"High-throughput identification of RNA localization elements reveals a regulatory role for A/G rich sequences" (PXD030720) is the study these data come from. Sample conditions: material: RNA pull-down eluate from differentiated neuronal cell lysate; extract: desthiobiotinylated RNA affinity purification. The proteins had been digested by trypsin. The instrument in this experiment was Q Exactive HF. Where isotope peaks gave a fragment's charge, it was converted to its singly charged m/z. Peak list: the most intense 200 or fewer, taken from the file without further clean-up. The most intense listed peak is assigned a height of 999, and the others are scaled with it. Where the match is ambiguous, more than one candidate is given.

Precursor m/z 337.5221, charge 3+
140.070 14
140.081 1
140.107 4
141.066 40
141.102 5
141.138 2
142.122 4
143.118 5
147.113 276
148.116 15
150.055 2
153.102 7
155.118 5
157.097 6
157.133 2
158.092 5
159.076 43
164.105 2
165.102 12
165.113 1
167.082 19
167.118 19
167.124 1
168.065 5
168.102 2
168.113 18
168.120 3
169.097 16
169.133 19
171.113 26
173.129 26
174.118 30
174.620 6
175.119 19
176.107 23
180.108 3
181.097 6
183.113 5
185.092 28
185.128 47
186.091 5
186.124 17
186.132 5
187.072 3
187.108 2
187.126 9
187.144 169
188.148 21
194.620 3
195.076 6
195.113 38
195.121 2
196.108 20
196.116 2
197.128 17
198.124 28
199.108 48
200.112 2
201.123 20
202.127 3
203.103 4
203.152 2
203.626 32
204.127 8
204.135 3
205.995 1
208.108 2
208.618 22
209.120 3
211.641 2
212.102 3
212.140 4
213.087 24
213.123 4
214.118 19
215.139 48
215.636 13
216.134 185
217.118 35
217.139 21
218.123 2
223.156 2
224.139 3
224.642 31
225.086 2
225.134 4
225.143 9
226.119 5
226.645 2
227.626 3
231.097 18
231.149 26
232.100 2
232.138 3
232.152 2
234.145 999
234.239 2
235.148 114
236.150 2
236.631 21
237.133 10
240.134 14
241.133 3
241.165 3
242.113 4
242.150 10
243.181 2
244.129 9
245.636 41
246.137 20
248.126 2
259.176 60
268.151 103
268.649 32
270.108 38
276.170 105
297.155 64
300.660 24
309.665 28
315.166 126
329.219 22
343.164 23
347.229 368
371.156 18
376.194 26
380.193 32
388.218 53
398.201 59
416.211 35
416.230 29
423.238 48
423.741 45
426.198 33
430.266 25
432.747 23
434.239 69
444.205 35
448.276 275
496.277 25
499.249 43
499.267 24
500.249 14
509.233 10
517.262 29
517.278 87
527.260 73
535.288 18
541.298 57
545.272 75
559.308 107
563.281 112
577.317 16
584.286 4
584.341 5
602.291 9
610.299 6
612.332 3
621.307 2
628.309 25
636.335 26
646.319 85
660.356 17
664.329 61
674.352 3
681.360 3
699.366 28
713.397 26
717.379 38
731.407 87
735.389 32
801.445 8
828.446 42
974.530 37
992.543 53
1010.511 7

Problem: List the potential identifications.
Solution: FKGTETISK
Match confidence: 99%

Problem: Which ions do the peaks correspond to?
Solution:
internal-GT-H2O	141.07
y1	147.11
y1 M+1	148.12
b3-H2O++	158.09
internal-GT	159.08
y3-H2O++	165.11
internal-IS-CO	173.13
y3++	174.12
y3++ M+1	174.62
internal-IS-H2O	183.11
internal-KG	186.12
internal-TI-CO	187.14
internal-TI-CO M+1	188.15
internal-TI-H2O	197.13
internal-IS	201.12
internal-IS M+1	202.13
internal-TE-CO	203.10
b4-H2O++	208.62
b4-H2O++ M+1	209.12
internal-TE-H2O	213.09
internal-TI	215.14
y4-H2O++	215.64
y2-H2O	216.13
y2-NH3	217.12
y2-H2O M+1	217.14
y2-NH3 M+1	218.12
y4++	224.64
y4++ M+1	225.14
internal-TE	231.10
internal-TE M+1	232.10
y2	234.15
y2 M+1	235.15
y2 M+2	236.15
b2	276.17
y3-H2O	329.22
y3	347.23
internal-KGTE	416.21
b4-H2O	416.23
y8-H2O++	423.24
y8-H2O++ M+1	423.74
y4-H2O	430.27
b4	434.24
y4	448.28
a5	535.29
b5-H2O	545.27
y5-H2O	559.31
b5	563.28
y5	577.32
a6	636.34
b6-H2O	646.32
y6-H2O	660.36
b6	664.33
y7-H2O	717.38
y7	735.39

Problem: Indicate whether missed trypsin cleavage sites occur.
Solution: 1, located after K2.

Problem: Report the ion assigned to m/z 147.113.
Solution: What appears at m/z 147.113 is y1, namely the last residue (K), charge 1+.